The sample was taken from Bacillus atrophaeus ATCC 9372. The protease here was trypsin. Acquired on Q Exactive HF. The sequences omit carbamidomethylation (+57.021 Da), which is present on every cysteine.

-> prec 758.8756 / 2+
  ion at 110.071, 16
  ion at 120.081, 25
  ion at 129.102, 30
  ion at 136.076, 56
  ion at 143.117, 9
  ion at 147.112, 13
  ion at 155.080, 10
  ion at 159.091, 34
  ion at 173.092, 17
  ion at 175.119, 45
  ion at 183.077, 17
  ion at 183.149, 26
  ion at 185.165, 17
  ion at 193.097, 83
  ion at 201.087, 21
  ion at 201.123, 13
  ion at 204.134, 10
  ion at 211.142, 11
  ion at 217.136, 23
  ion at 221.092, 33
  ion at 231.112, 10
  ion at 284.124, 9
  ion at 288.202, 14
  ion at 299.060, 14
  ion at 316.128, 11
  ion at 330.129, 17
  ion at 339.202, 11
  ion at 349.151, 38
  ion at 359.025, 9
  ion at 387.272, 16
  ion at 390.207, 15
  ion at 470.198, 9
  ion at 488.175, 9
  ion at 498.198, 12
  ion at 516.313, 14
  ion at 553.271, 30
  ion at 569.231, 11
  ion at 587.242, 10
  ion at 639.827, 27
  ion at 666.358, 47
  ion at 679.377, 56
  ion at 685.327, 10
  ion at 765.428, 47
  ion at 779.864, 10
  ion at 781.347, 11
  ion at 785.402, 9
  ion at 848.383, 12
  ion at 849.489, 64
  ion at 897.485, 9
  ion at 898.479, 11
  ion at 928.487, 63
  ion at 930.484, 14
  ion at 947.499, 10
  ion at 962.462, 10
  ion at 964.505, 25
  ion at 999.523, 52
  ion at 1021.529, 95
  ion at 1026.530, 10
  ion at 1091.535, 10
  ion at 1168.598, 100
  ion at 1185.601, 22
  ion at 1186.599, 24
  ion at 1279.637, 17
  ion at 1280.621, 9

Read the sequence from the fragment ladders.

The precursor at m/z 758.8756 with charge 2+ has a neutral mass of 1515.737 Da.

y series read C-terminus first; origin at water plus a proton (19.018):
y1 175.119: +156.101 = R
y2 288.202: +113.083 = L/I
y3 387.272: +99.070 = V
y4 516.313: +129.041 = E
y5 679.377: +163.064 = Y
y7 849.489: +170.112 = possibly A + V, or G + L/I (order not shown)
y8 964.505: +115.016 = D
y9 1021.529: +57.024 = G
y10 1168.598: +147.069 = F
MH+ minus the last y ion: 348.15 = an unresolved gap

b series, N-terminal residue first, counted from a proton (1.007):
b2 221.092: +220.085 = possibly G + Y (order not shown)
b3 349.151: +128.059 = Q

Partial sequence: <220.085>QFGD<170.112>YEVLR. L is written for L/I.

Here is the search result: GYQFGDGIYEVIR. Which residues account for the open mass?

220.085 Da is GY, whose residues add up to 220.085.
170.112 Da is GI, whose residues add up to 170.106.
Whole peptide: calculated 1515.736 Da, measured 1515.737.

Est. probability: 0.99
Labelled peaks:
imm F	120.081
imm Y	136.076
y1	175.119
a2	193.097
b2	221.092
y2	288.202
b3	349.151
y3	387.272
y4	516.313
y11-H2O++	639.827
y5	679.377
y7	849.489
y8	964.505
y9	1021.529
y10	1168.598
y11-NH3	1279.637
Likely co-fragmented peptide: EAEWAYVIYGSAR (2+), giving b2 201.087, b3 330.129, y4 390.207, y5 553.271, b5 587.242, y6 666.358, y7 765.428, y8 928.487, b8 962.462, y9 999.523, y10 1185.601